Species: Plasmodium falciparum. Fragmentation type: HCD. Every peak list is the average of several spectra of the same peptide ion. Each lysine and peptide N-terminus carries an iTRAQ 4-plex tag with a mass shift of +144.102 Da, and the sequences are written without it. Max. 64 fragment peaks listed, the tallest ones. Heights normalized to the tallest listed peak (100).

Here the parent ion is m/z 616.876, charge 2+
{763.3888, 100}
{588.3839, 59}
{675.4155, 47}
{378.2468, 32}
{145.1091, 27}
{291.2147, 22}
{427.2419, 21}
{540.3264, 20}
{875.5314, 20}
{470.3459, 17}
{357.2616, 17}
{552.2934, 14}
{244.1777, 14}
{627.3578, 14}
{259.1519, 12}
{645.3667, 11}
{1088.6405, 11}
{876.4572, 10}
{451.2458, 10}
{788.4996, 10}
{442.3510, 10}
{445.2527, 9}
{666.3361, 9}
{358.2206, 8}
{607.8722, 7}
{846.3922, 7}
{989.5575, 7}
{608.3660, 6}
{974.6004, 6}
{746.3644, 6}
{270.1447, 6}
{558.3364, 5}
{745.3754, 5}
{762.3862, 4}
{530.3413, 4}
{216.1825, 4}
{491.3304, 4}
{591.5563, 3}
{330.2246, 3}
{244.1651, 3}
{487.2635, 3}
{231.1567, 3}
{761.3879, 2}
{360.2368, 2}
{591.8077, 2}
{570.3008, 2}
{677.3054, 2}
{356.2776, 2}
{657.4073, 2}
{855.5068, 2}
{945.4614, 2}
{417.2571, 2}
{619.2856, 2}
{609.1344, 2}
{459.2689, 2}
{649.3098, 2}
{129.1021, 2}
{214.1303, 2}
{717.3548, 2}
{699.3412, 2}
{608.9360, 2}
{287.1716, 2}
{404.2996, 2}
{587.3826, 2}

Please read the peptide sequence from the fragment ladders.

Precursor neutral mass is 1231.737 Da (m/z 616.876, charge state 2+).

Start at 19.018 (water plus a proton) and follow the y series from the C-terminus:
y1 291.2147: +272.1969 = K(+144.10)
y2 378.2468: +87.0321 = S
y3 491.3304: +113.0836 = L/I
y4 588.3839: +97.0535 = P
y5 675.4155: +87.0316 = S
y6 788.4996: +113.0841 = L/I
y7 875.5314: +87.0318 = S
y8 974.6004: +99.0690 = V
Whole peptide (MH+) minus the last y ion: 258.14 = N with the terminal +144.10

b ions read from the N-terminal end; the starting point is a proton (1.007):
b1 259.1519: +258.1446 = N with the terminal +144.10
b2 358.2206: +99.0687 = V
b3 445.2527: +87.0321 = S
b4 558.3364: +113.0837 = L/I
b5 645.3667: +87.0303 = S
b7 855.5068: +210.1401 = a gap consistent with L/I + P
MH+ less water exceeds the last b ion by 359.23, corresponding to a gap consistent with K(+144.10) + S

The assignment is NVSISPISK, and calculation gives its mass as 1231.738 Da. The steps do not tell L from I, so the letters chosen there are not shown by the ladders.

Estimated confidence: high, 99%
Fragment assignments: 291.2147 y1, 378.2468 y2, 491.3304 y3, 588.3839 y4, 675.4155 y5, 788.4996 y6, 875.5314 y7, 974.6004 y8, 259.1519 b1, 358.2206 b2, 445.2527 b3, 558.3364 b4, 645.3667 b5, 855.5068 b7, 360.2368 y2-H2O, 657.4073 y5-H2O, 427.2419 b3-H2O, 540.3264 b4-H2O, 627.3578 b5-H2O, 231.1567 a1, 330.2246 a2, 417.2571 a3, 530.3413 a4, 607.8722 p-H2O²⁺, 608.3660 p-NH3²⁺, 145.1091 whole tag